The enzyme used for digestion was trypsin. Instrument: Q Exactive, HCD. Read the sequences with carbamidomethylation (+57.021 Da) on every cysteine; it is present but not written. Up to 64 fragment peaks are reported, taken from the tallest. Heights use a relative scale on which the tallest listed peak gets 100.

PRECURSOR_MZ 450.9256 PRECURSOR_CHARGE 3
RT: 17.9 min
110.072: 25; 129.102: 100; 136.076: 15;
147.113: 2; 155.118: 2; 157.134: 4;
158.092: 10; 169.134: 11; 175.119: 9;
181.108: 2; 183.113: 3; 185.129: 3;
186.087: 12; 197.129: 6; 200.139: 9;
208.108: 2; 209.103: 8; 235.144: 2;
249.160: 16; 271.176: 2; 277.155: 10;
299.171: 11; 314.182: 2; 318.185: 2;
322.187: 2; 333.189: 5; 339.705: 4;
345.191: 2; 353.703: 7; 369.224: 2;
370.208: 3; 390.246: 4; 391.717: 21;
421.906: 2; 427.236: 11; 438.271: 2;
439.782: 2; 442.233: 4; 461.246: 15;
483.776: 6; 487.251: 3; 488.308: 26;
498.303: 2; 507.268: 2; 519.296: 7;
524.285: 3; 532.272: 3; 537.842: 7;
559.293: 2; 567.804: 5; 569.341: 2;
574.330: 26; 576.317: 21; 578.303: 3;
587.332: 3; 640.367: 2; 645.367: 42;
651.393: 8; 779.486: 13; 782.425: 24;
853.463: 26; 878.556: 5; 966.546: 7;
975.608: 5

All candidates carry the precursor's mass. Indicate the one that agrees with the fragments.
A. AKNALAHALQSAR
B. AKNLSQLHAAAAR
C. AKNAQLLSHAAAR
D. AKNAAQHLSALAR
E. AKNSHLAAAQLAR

It is A, AKNALAHALQSAR. Matched fragment ions of the b and y series: 19 for A, 6 for B, 8 for C, 9 for D and 6 for E.

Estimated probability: 99%
Fragment assignments:
Imm-H	110.072
int(AL-CO)	157.134
y(1)-NH3	158.092
y(1)	175.119
int(AH-CO)	181.108
b(2)-NH3	183.113
int(AL)	185.129
int(NA)	186.087
b(2)	200.139
int(AH)	209.103
int(NAL)	299.171
b(3)	314.182
int(LAH)	322.187
y(3)	333.189
b(7)-NH3 2+	345.191
b(7) 2+	353.703
int(NALA)	370.208
y(7) 2+	391.717
y(8) 2+	427.236
y(4)	461.246
y(9) 2+	483.776
b(5)	498.303
y(10) 2+	519.296
y(11)-NH3 2+	567.804
b(6)	569.341
y(5)	574.330
y(11) 2+	576.317
y(12) 2+	640.367
y(6)	645.367
y(7)	782.425
y(8)	853.463
y(9)	966.546